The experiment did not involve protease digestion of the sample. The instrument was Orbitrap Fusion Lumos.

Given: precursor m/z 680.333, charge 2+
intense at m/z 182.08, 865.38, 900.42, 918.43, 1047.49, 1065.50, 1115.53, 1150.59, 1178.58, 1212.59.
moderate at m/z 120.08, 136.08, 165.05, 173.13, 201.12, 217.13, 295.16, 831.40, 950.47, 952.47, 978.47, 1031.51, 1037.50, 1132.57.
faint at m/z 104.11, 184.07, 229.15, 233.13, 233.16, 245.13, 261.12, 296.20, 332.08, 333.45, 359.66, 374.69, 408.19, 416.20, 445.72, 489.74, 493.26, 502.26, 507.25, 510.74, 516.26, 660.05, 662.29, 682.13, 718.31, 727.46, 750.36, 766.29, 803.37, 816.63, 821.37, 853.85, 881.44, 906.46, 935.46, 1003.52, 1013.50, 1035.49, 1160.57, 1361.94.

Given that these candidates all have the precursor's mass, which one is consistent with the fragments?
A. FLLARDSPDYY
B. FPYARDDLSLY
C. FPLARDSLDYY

B

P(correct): 0.99
What each peak is:
120.08	imm. F
136.08	imm. Y
173.13	int LS-CO
182.08	y1
201.12	int LS
217.13	a2
233.13	int PY-CO
245.13	b2
261.12	int PY
295.16	y2
408.19	b3
489.74	b8 2+
718.31	int PYARDD
750.36	b6
865.38	b7
881.44	y7
950.47	a8
952.47	y8
978.47	b8
1037.50	a9
1047.49	b9-H2O
1065.50	b9
1115.53	y9
1150.59	a10
1160.57	b10-H2O
1178.58	b10
1212.59	y10